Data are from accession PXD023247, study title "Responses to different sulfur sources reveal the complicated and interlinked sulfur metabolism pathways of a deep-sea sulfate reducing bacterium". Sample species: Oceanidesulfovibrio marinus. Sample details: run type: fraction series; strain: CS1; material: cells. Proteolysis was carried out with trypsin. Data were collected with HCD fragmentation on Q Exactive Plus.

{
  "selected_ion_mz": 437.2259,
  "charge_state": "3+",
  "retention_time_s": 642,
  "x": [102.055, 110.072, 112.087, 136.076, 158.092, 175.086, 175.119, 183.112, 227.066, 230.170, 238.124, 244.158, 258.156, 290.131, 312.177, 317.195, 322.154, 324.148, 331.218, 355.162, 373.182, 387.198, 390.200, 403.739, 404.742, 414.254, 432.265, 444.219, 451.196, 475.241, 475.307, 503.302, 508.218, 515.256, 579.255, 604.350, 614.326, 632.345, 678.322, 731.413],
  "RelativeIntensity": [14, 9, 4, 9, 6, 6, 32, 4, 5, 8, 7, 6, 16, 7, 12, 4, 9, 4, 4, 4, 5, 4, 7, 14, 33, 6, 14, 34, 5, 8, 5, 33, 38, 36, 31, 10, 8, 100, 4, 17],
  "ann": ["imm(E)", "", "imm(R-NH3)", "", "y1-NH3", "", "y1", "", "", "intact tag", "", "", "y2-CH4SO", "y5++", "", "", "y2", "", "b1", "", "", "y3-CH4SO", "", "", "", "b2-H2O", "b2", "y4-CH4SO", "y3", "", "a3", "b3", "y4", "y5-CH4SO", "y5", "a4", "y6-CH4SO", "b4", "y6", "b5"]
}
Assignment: (+229.16)-TTAEVAGEM(+15.99)R 99%
Error: +0.9 ppm | Bonds covered: 9 of 9 | Protein: Glucose-6-phosphate isomerase (pgi, A0ABX6NKC6) | Residues: 437-446 | Order taken from the database: none